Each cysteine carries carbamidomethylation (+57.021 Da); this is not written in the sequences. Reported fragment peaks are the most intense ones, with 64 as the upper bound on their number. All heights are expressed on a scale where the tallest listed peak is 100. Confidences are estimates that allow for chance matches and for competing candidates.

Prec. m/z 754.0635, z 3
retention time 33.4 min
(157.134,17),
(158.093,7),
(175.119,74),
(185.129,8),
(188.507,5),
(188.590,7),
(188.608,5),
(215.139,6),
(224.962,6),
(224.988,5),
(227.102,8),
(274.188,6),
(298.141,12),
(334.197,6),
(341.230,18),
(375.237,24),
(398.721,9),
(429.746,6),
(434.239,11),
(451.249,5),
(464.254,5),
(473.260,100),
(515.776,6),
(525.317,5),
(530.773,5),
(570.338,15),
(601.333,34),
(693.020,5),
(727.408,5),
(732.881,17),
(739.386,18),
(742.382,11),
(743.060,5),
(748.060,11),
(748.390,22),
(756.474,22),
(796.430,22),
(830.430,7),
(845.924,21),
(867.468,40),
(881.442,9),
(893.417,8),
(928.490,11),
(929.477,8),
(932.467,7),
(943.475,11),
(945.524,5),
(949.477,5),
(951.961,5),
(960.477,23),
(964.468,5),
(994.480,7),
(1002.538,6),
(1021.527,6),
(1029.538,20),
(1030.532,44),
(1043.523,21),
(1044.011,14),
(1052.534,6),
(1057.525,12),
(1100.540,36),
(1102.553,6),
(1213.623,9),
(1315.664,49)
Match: ALRGTAPEAYIGDSTRPETVR (confidence 0.99)
Mods: none | Formula: C96H158N30O33 | Precursor mass error: +3.5 ppm | Intensity explained: 78% | Neutral mass: 2259.169 Da | Order not fixed by the main ion series: A1-L2, G4-T5, I11-G12, T15-R16, P17-E18
Fragment annotation:
a2 157.134
y1-NH3 158.093
y1 175.119
b2 185.129
int. PE 227.102
y2 274.188
int. APE 298.141
b7++ 334.197
b3 341.230
y3 375.237
b8++ 398.721
y7++ 429.746
b9++ 434.239
y8-H2O++ 464.254
y8++ 473.260
b10++ 515.776
y9++ 530.773
b6 570.338
y5 601.333
y13++ 732.881
prec-H2O+++ 748.060
prec-NH3+++ 748.390
b8 796.430
b16++ 830.430
y15++ 845.924
b9 867.468
y16++ 881.442
y8-NH3 928.490
b18++ 943.475
y8 945.524
y18-NH3++ 951.961
y18++ 960.477
a10 1002.538
b10 1030.532
b20++ 1043.523
y10-NH3 1100.540
y11-NH3 1213.623
b13 1315.664

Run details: This sample is of Streptomyces peucetius subsp. caesius origin. Digest: trypsin. Instrument: Q Exactive HF; fragmentation: HCD.